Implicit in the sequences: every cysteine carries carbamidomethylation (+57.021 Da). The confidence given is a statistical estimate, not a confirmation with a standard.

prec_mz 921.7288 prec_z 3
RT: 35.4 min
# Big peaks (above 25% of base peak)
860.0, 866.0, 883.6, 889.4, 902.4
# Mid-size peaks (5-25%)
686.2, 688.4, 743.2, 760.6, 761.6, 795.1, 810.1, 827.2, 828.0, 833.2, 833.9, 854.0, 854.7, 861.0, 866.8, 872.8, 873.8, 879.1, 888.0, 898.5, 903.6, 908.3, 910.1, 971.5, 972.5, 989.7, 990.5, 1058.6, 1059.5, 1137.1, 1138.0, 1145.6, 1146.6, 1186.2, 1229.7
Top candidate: APHSPES(+79.97)PGHSDNPQSSPDSLEASPR (0.60) / APHS(+79.97)PESPGHSDNPQSSPDSLEASPR (0.20) / other (0.20)
The fragments leave the site open.
Taxon: Mus musculus
Precursor neutral mass: 2762.165 Da
Ions assigned (best match):
  686.2 y13 2+
  743.2 y14 2+
  810.1 b15 2+
  866.0 y24 3+
  883.6 b8
  888.0 b17-H2O 2+
  889.4 prec-H3PO4 3+
  971.5 y9
  972.5 y9 13C
  989.7 y19 2+
  1058.6 y10
  1137.1 y22-H3PO4 2+
  1145.6 y11
  1186.2 y22 2+
  1229.7 y23 2+

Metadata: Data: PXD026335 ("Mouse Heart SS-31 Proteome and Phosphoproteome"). Origin (species): Mus musculus. The study asks how aging changes the heart proteome and phosphoproteome in mice, and whether the mitochondria-targeted peptide elamipretide (SS-31) reverses these changes. Hearts from young mice, old mice, and old mice treated with elamipretide for 8 weeks were analysed by label-free shotgun proteomics. Recorded for this sample: material: heart; extract: phosphopeptide enrichment (Fe-IMAC); method: LTQ Orbitrap Velos, CID ion trap MS/MS. The protein sample was treated with trypsin for digestion. Spectra were acquired by CID fragmentation. Fragment masses are of low resolution, good to about 0.5 m/z.